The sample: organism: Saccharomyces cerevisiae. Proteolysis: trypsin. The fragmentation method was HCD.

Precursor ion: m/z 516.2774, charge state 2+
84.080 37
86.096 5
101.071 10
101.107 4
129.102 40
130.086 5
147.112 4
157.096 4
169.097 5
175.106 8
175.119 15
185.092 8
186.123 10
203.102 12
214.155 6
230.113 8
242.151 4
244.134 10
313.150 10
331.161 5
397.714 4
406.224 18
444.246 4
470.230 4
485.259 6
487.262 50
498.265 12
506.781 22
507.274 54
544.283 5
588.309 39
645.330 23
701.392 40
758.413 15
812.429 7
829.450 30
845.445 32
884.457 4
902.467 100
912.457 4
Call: TTQLTPSQR
Posterior probability: 0.99
Alternative assignments: none close
Modified residues: none
Monoisotopic mass: 1030.5407 Da
Mass error: -0.5 ppm
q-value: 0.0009
Neutral mass: 1030.540 Da
Peak labels: 86.096 is imm(L/I); 101.071 is imm(Q); 175.106 is a2; 175.119 is y1; 185.092 is b2-H2O; 203.102 is b2; 214.155 is internal QL-CO; 230.113 is internal TQ; 242.151 is internal QL; 244.134 is y4++; 313.150 is b3-H2O; 331.161 is b3; 406.224 is y7-H2O++; 444.246 is b4; 470.230 is y4-NH3; 487.262 is y4; 507.274 is precursor-H2O++; 588.309 is y5; 701.392 is y6; 812.429 is y7-NH3; 829.450 is y7
Likely also present: KGSLENNIR [z=2] - 186.123 is b2; 645.330 is y5; 758.413 is y6; 845.445 is y7; 902.467 is y8